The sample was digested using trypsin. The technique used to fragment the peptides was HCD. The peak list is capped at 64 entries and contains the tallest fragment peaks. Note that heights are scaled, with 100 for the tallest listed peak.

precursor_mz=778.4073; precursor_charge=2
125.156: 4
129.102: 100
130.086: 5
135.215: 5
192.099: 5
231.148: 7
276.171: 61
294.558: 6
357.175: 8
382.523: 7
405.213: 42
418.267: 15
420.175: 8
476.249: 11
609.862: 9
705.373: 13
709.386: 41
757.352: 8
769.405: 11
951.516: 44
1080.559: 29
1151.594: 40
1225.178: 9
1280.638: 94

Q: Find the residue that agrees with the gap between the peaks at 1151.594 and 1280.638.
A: Delta = 129.044; match: glutamate (E) (residue mass 129.043).

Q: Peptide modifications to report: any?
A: No.

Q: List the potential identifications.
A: {"FKEAEEIYQTGIK": "99%"}

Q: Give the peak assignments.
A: y1-H2O+ = 129.102, y1-NH3+ = 130.086, b2+ = 276.171, b3+ = 405.213, y4+ = 418.267, b4+ = 476.249, y6+ = 709.386, prec-H2O++ = 769.405, y8+ = 951.516, y9+ = 1080.559, y10+ = 1151.594, y11+ = 1280.638